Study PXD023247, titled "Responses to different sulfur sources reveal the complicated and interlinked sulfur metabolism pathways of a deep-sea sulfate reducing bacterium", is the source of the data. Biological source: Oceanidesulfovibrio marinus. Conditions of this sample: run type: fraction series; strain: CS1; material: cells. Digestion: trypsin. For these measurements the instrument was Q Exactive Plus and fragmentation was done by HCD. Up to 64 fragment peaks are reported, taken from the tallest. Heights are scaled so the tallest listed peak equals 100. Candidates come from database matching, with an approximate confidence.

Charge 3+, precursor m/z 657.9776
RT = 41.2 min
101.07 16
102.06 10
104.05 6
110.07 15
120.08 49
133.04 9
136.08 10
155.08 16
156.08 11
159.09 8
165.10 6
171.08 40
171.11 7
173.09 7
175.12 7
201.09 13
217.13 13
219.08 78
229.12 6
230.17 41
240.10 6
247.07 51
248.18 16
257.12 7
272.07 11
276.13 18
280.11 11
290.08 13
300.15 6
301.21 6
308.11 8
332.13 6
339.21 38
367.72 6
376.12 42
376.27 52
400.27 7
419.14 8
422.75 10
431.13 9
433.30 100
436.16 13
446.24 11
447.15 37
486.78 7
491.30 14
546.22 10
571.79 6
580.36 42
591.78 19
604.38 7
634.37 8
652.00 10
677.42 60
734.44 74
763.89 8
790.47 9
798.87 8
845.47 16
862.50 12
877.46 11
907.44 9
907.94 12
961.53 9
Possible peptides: {"DMEAVEC(+57.02)FQQGPFGK(+229.16)": "99%"}
Precursor mass error: +2.0 ppm
Bond coverage: 10 of 14
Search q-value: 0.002
From protein: C4-dicarboxylate ABC transporter (DQK91_02275, A0A6P1ZQB6)
Location: 114-128
Species: Oceanidesulfovibrio marinus
Residues whose order the peaks leave open: D1-M2, E6-Q9
What each peak is:
376.27 y1
433.30 y2
580.36 y3
677.42 y4
339.21 y4^2+
734.44 y5
367.72 y5^2+
862.50 y6
247.07 b2
376.12 b3
447.15 b4
546.22 b5
845.47 y6-NH3
219.08 a2
155.08 int. GP
171.11 int. AV
173.09 int. EA-CO
201.09 int. EA
229.12 int. VE
257.12 int. QQ
272.07 int. EC(+57.02)-H2O
276.13 int. FQ
280.11 int. C(+57.02)F-CO
290.08 int. EC(+57.02)
300.15 int. EAV
308.11 int. C(+57.02)F
332.13 int. MEA
436.16 int. C(+57.02)FQ
101.07 imm(Q)
102.06 imm(E)
104.05 imm(M)
120.08 imm(F)
133.04 imm(C(cam))
230.17 cleaved tag